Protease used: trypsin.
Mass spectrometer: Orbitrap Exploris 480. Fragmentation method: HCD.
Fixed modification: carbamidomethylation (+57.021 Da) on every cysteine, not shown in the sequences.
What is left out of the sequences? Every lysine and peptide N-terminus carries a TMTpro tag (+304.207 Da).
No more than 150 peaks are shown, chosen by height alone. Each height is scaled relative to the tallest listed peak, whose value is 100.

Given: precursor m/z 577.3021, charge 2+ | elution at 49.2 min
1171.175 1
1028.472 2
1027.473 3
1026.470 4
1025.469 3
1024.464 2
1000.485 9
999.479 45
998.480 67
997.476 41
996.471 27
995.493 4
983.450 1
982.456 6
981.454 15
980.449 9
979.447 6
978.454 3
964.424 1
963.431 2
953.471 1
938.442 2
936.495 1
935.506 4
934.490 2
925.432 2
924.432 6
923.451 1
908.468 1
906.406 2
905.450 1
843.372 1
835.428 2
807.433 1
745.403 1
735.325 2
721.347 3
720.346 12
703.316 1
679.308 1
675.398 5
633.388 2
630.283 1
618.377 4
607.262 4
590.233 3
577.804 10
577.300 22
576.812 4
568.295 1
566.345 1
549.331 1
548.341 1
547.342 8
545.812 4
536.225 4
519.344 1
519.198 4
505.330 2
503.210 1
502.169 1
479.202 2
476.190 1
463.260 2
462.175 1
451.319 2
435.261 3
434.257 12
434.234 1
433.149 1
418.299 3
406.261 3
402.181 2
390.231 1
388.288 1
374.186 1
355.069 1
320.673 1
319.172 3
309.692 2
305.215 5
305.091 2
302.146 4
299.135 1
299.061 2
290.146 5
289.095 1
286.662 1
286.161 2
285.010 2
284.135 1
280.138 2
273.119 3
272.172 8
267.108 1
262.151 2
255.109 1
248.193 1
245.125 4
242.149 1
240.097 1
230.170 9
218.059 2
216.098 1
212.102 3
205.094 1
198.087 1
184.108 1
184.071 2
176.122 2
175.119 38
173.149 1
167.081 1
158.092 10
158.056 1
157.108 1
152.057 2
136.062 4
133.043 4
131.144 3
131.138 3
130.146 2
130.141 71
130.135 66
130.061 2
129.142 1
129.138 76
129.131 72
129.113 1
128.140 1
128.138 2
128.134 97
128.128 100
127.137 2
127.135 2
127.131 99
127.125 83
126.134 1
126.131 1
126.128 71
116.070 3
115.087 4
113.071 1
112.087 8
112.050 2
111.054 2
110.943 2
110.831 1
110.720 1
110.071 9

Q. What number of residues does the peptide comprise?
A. 8 amino acid residues.

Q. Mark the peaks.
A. 175.119 is y1, 262.151 is y2, 319.172 is y3, 479.202 is y4, 536.225 is y5, 607.262 is y6, 720.346 is y7, 434.257 is b1, 547.342 is b2, 618.377 is b3, 675.398 is b4, 835.428 is b5, 157.108 is y1-H2O, 158.092 is y1-NH3, 245.125 is y2-NH3, 302.146 is y3-NH3, 462.175 is y4-NH3, 519.198 is y5-NH3, 590.233 is y6-NH3, 703.316 is y7-NH3, 406.261 is a1, 519.344 is a2, 807.433 is a5, 568.295 is p-H2O(2+), 577.300 is p(2+), 242.149 is int LAG, 289.095 is int AGC, 305.091 is int CGS, 402.181 is int LAGC, 112.087 is immonium R-NH3, 129.113 is immonium R, 133.043 is immonium C(cam), 305.215 is intact tag, 126.128 is reporter, 126.131 is reporter, 126.134 is reporter, 127.125 is reporter, 127.131 is reporter, 127.135 is reporter, 127.137 is reporter, 128.128 is reporter, 128.134 is reporter, 128.138 is reporter, 128.140 is reporter, 129.131 is reporter, 129.138 is reporter, 129.142 is reporter, 130.135 is reporter, 130.141 is reporter, 130.146 is reporter, 131.138 is reporter, 131.144 is reporter, 176.122 is y1 13C, 435.261 is b1 13C, 548.341 is b2 13C, 577.804 is p(2+) 13C, 721.347 is y7 13C

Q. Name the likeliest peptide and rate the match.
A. ELAGCGSR (99%)